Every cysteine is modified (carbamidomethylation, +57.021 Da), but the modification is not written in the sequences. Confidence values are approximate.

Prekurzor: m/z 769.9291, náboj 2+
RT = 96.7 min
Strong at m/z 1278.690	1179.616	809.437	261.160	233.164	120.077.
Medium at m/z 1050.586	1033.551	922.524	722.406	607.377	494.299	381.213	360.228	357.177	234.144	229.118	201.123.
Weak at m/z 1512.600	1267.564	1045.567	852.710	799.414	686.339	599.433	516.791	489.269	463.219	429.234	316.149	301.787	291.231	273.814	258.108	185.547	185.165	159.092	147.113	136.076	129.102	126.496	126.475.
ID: FIVEQLSDIIFSK (99%)
Modified residues: none | Formula: C73H115N15O21 | Monoisotopic mass: 1537.8392 Da | Share of listed intensity explained: 86% | Backbone bonds with an ion: 11 of 12 | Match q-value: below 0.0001 | From protein: Glutamate--tRNA ligase, mitochondrial (SMACR_01900, A0A8S8ZYM0) | Order not shown by the fragments: F1-I2
Peaks accounted for:
147.113	y1
234.144	y2
381.213	y3
494.299	y4
607.377	y5
722.406	y6
809.437	y7
922.524	y8
1050.586	y9
1179.616	y10
1278.690	y11
261.160	b2
360.228	b3
489.269	b4
1045.567	b9
129.102	y1-H2O
1033.551	y9-NH3
516.791	y9-H2O^2
233.164	a2
201.123	int LS
229.118	int VE
258.108	int EQ
316.149	int LSD
357.177	int VEQ
429.234	int LSDI

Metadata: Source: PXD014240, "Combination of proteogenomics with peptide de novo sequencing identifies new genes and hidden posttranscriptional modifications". The sample comes from Sordaria macrospora. Sample details: strain: R19027 (wild type); genotype: wild type; genome: PRJNA391581; material: mycelium; time: 7 days; medium: BMM liquid medium; method: trypsin digestion, pH 8. Proteins were digested with trypsin.